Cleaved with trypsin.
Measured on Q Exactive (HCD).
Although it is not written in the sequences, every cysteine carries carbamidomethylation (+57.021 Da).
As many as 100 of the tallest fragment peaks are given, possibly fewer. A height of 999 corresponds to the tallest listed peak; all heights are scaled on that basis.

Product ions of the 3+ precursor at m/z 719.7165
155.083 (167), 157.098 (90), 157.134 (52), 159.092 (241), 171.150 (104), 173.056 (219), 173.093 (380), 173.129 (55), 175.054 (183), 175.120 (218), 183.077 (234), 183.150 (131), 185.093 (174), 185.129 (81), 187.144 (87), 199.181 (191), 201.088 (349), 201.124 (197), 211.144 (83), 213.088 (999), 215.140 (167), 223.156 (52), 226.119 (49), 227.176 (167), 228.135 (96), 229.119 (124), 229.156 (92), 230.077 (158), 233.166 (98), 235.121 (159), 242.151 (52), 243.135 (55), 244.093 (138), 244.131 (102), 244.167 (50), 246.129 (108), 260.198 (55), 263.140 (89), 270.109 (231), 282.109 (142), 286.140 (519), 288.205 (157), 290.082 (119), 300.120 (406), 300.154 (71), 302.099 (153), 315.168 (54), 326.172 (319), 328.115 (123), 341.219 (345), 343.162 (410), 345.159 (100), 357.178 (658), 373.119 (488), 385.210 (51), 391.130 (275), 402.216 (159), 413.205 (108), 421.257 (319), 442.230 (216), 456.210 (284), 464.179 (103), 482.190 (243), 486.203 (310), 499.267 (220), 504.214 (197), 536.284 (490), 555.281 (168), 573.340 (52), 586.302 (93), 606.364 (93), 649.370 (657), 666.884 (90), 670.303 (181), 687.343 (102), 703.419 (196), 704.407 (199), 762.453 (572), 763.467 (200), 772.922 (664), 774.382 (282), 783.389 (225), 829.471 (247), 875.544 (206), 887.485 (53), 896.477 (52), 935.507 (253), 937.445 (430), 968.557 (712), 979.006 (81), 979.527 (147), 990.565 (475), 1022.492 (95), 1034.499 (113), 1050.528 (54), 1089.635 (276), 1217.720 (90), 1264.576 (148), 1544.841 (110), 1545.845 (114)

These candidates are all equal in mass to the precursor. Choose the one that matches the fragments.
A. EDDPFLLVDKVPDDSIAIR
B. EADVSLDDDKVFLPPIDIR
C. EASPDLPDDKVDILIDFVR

(C)
Tally of matched b and y ions: 2 for A, 4 for B and 15 for C.

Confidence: 0.99
Explained peaks: 772.922 y13^2, 649.370 y5, 762.453 y6, 536.284 y4, 990.565 y8, 300.120 SPD internal, 173.093 a2, 201.088 b2, 326.172 PDL internal, 421.257 y3, 456.210 PDDK internal, 1089.635 y9, 935.507 y16^2, 829.471 y14^2, 482.190 b5-H2O, 183.077 b2-H2O, 270.109 b3-H2O, 175.120 y1, 875.544 y7, 670.303 PDDKVD internal, 555.281 PDDKV internal, 1264.576 b12-H2O, 282.109 SPD-H2O internal, 328.115 PDD internal, 1545.845 y13+i, 1544.841 y13, 413.205 SPDL internal, 666.884 y11^2, 1217.720 y10